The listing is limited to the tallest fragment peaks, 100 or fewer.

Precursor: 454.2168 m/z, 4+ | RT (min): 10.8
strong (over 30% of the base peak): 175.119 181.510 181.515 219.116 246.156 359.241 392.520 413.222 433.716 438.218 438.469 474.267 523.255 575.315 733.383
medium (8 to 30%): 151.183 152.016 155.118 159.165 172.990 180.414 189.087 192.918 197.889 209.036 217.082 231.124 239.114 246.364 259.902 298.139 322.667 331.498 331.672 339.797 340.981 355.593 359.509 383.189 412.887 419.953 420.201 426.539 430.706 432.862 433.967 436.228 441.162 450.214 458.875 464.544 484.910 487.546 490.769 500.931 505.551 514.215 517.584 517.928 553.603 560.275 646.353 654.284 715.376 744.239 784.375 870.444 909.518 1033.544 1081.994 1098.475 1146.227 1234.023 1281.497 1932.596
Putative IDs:
- M[Oxidation]VDTDTHKHSATDLAR - 0.99
Modifications: oxidation on M1; Chemical formula: C73H120N24O28S; Theoretical neutral mass: 1812.8425 Da; Precursor error: -2.4 ppm; Matched intensity: 50%; Bonds covered: 11 of 15; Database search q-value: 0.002; From protein: RIB72 protein (CHLRE_02g091700v5, Q8LKK4); Residues: 452-467; Organism: Chlamydomonas reinhardtii; Order not shown by the fragments: M1-V2, T4-D5, T6-K8
Annotated peaks: 175.119 [y1 +R] | 246.156 [y2 +A] | 359.241 [y3 +L] | 474.267 [y4 +D] | 575.315 [y5 +T] | 646.353 [y6 +A] | 733.383 [y7 +S] | 870.444 [y8 +H] | 412.887 [y11(3+) +THK] | 484.910 [y13(3+) +TD] | 784.375 [y14(2+) +D] | 523.255 [y14(3+)] | 715.376 [y7-18] | 490.769 [y9-18(2+)] | 298.139 [b3-64] | 514.215 [b5-64] | 219.116 [a2] | 438.218 [precursor-64(4+)] | 413.222 [y11(3+)+i] | 438.469 [precursor-64(4+)+i]

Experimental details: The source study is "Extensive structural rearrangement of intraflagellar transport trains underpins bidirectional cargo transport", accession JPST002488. Sample: Chlamydomonas reinhardtii. The study determines the structure of retrograde intraflagellar transport trains in Chlamydomonas cilia using cryo-electron tomography and in situ cross-linking mass spectrometry. Cilia from a temperature-sensitive dynein-2 mutant, shifted to the restrictive temperature to enrich retrograde trains, were cross-linked with DSSO during deciliation. Size-exclusion fractions of the digest were analysed by LC-MS in two independent preparations. The peptides result from digestion with trypsin. Which instrument? Orbitrap Eclipse.